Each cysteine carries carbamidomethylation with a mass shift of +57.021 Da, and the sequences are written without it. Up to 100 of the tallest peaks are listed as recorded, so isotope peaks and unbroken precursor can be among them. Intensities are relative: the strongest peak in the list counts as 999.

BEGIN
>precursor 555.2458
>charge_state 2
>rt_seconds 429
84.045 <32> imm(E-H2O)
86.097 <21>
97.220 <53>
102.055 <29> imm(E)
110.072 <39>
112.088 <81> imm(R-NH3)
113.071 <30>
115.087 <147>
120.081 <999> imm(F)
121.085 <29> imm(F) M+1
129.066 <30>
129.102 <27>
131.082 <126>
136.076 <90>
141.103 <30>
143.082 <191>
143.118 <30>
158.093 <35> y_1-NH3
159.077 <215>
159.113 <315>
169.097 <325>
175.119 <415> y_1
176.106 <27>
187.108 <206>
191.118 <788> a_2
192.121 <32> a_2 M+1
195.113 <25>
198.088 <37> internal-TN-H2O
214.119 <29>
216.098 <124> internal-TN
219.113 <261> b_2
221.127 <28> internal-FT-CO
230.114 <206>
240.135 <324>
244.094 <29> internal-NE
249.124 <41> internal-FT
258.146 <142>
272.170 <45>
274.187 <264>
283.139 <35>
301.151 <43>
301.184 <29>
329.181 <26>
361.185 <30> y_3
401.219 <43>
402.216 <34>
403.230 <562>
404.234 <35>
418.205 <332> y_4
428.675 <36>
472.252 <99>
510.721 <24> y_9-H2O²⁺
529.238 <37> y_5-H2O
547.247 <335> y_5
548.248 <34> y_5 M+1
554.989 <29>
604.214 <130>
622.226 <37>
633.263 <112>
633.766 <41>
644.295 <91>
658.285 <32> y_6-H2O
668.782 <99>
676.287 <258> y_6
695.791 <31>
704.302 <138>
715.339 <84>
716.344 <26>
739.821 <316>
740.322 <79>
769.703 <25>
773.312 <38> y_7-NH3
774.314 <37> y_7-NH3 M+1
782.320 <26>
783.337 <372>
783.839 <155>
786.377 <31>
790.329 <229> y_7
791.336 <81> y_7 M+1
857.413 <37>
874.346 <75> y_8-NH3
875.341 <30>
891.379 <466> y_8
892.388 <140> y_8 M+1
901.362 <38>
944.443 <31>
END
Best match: AFTNEEGGER (99%)
Molecular formula: C45H68N14O19; From protein: Uncharacterized protein (MXAN_6673, Q1CXT3); Order taken from the database: A1-F2, G8-E9

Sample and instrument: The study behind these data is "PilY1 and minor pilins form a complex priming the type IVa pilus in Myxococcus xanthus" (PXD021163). Sample origin: Myxococcus xanthus DK 1622. Experimental condition: strain: DK1622 derivative. Cleavage enzyme: trypsin. The experiment used Q Exactive as its mass spectrometer.